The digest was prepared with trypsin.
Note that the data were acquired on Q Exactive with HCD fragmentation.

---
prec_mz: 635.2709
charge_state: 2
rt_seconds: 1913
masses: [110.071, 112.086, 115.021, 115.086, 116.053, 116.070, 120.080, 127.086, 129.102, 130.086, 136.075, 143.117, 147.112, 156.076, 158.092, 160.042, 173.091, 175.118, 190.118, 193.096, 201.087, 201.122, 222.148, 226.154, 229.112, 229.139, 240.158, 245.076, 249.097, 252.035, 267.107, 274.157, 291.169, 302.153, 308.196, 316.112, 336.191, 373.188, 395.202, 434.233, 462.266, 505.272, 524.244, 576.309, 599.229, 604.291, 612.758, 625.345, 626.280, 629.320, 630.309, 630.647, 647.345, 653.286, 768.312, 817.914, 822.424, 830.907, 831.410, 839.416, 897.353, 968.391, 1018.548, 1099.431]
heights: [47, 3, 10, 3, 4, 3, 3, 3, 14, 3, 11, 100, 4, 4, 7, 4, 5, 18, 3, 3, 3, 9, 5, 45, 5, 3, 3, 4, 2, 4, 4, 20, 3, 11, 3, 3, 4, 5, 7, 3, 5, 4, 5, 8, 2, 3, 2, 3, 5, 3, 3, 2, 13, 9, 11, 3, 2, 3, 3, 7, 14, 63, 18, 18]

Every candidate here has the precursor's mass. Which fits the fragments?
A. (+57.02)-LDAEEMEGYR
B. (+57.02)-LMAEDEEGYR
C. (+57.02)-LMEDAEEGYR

B

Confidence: fairly high, 85%
Marked peaks:
R-NH3 immonium	112.086
Y immonium	136.075
a(1)	143.117
y(1)-NH3	158.092
internal AE-CO	173.091
y(1)	175.118
internal AE	201.087
internal ED	245.076
a(2)	274.157
b(2)	302.153
internal AED	316.112
b(3)	373.188
y(3)	395.202
y(4)	524.244
y(5)	653.286
y(6)	768.312
y(7)	897.353
y(8)	968.391
y(9)	1099.431